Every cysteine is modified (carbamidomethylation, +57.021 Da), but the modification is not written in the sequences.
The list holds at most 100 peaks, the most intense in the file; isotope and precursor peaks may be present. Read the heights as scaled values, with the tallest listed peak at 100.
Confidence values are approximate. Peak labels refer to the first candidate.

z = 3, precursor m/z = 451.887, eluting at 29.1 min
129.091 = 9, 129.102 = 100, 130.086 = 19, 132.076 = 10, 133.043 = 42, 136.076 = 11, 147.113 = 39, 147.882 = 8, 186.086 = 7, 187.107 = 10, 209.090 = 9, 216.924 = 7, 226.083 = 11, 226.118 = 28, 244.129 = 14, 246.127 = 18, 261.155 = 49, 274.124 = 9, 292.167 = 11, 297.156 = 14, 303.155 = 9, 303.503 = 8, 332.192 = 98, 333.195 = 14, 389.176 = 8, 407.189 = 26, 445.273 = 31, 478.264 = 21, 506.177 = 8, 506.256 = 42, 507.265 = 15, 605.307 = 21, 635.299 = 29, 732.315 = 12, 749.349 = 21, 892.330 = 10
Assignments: 147.113 [y1] | 261.155 [y2] | 332.192 [y3] | 445.273 [y4] | 605.307 [y5] | 303.155 [y5²⁺] | 292.167 [b2] | 407.189 [b3] | 506.256 [b4] | 635.299 [b5] | 749.349 [b6] | 129.102 [y1-H2O] | 130.086 [y1-NH3] | 244.129 [y2-NH3] | 389.176 [b3-H2O] | 732.315 [b6-NH3] | 478.264 [a4] | 186.086 [internal-AN] | 246.127 [internal-CL-CO] | 274.124 [internal-CL] | 133.043 [Imm-C(cam)] | 136.076 [Imm-Y] | 333.195 [y3 M+1]
Assignment: KYDVENCLANK
Confidence: 0.99
Formula: C57H92N16O20S
Theoretical neutral mass: 1352.6395 Da
Matched intensity: 82%
Cleavage: one end was not made by the enzyme

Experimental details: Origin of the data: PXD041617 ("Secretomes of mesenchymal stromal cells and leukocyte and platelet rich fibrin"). Organism: Homo sapiens. The study compares the secreted proteome of human bone marrow mesenchymal stromal cells with that of leukocyte- and platelet-rich fibrin, an established growth-factor therapy, in the context of wound healing and regeneration. Conditioned media from three donors per group were analysed by label-free quantitative proteomics, with an additional pooled sample per group. Sample details: material: L-PRF conditioned medium; extract: conditioned medium, 3 kDa ultrafiltration. The proteins were cleaved with trypsin. Acquired on LTQ Orbitrap Elite with HCD.